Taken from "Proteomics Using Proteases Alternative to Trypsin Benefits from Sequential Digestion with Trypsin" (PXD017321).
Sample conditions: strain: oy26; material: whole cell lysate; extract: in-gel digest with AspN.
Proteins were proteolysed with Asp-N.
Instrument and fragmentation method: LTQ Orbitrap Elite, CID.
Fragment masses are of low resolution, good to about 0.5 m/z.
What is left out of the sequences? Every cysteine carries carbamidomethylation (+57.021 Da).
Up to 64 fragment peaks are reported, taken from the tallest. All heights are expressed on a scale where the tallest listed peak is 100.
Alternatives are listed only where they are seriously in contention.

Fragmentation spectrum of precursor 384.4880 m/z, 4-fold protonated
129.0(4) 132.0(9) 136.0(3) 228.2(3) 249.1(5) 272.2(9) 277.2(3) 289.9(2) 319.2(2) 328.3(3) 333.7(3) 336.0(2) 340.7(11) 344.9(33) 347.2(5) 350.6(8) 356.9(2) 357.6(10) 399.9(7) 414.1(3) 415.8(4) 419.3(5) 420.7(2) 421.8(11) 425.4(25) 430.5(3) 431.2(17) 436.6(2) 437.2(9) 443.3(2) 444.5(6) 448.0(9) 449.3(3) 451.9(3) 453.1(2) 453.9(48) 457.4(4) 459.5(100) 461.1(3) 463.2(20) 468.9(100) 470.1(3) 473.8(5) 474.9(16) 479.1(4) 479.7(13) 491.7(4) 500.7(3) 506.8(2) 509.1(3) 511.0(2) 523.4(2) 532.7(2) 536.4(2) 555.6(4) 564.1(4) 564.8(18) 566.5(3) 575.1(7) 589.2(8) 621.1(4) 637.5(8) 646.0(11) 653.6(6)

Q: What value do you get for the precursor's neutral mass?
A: Subtract 1.00728 from the m/z and multiply the result by 4: 1533.923 Da.

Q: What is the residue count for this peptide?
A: Its length is 13 residues.

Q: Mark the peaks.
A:
- 132.0: y1 +I
- 536.4: y4 +KYI
- 228.2: b2 +VK
- 350.6: b6++
- 564.8: b10++
- 646.0: b11++ +Y
- 468.9: b12+++ +I
- 136.0: immonium Y

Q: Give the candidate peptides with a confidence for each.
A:
1. VKKNTKVSNKYII (confidence 0.99)

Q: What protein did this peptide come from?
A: Large ribosomal subunit protein eL22 (rpl22, Q09668), residues 2 to 14.

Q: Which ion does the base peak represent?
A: Peak at m/z 468.9, assigned b12+++: the first 12 residues (VKKNTKVSNKYI), charge 3+.

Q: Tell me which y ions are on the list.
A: y1 and y4.

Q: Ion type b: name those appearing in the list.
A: b2, b6, b10, b11 and b12.